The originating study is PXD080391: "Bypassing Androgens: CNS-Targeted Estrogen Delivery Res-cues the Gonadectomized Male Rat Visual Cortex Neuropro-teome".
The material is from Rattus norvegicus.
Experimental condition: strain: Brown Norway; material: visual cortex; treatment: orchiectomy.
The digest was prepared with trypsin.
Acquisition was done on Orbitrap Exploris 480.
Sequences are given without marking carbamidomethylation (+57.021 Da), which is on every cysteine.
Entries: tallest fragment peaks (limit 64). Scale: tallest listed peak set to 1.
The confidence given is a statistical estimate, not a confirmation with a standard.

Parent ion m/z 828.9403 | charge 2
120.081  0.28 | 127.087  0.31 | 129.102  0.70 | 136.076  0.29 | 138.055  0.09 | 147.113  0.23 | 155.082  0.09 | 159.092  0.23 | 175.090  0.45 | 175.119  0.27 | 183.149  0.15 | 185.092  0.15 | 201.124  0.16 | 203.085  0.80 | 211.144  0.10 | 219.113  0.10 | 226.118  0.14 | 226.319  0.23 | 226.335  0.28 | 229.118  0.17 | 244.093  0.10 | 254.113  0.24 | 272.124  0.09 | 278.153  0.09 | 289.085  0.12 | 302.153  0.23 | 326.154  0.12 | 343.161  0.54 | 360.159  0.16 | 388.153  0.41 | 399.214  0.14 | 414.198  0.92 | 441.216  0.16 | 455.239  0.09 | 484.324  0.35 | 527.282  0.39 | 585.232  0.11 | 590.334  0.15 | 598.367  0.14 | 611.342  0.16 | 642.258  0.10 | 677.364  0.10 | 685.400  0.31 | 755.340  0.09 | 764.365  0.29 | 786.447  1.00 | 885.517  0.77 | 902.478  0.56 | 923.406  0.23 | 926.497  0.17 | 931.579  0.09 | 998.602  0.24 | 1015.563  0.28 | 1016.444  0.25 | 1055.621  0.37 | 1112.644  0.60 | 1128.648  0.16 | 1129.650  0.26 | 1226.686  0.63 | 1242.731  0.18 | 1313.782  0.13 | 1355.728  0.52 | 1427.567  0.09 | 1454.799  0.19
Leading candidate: AMVENGGLVTSNPLRV
Reliability: very strong, 99%
Mods: none | Chemical formula: C70H121N21O23S | Monoisotopic mass: 1655.8665 Da | Intensity explained: 43% | Bond coverage: 11 of 15 | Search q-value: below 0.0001 | Source protein: Very long-chain specific acyl-CoA dehydrogenase, mitochondrial (Acadvl, P45953)
Matched peaks: 786.447 = y7; 203.085 = b2; 885.517 = y8; 1226.686 = y12; 1112.644 = y11; 343.161 = internal-VEN; 1355.728 = y13; 175.090 = a2; 1055.621 = y10; 484.324 = y4; 685.400 = y6; 998.602 = y9; 302.153 = b3; 1454.799 = y14; 360.159 = internal-MVE; 598.367 = y5; 585.232 = b6-NH3; 642.258 = b7-NH3; 755.340 = b8-NH3